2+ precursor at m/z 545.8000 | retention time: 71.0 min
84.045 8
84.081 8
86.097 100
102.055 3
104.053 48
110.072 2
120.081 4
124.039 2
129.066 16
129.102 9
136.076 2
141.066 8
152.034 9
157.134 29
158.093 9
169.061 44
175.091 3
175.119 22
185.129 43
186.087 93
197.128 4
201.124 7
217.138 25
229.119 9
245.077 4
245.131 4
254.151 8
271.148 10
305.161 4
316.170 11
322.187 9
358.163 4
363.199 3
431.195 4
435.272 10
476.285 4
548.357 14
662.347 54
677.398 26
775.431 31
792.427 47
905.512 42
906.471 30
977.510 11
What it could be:
* LAMIDALTSR (prob. 98%)
PTMs: none | Error: +0.2 ppm | Bonds covered: 7 of 9 | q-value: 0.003 | Precursor neutral mass: 1089.585 Da | Order not shown by the fragments: D5-A6, T8-S9
Peaks accounted for:
| m/z | ion |
|---|---|
| 86.10 | imm L/I |
| 104.05 | imm M |
| 157.13 | a2 |
| 158.09 | y1-NH3 |
| 175.12 | y1 |
| 185.13 | b2 |
| 201.12 | internal ID-CO |
| 217.14 | internal MI-CO |
| 229.12 | internal ID |
| 245.13 | internal MI |
| 316.17 | b3 |
| 363.20 | y3 |
| 431.20 | internal AMID |
| 476.29 | y4 |
| 662.35 | y6 |
| 775.43 | y7 |
| 906.47 | y8 |
| 977.51 | y9 |
Probably co-isolated: GQIDEIIFR (2+, m/z 545.80): b2 186.09, y2 322.19, y3 435.27, y4 548.36, y5 677.40, y6 792.43, y7 905.51

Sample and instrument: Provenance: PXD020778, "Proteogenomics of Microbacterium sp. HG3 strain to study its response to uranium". Species: Microbacterium sp. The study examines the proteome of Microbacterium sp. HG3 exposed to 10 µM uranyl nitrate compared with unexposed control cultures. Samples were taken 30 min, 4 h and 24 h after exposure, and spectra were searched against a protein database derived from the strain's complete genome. Conditions of this sample: strain: HG3. Proteins were digested with trypsin. The instrument in this experiment was Q Exactive HF.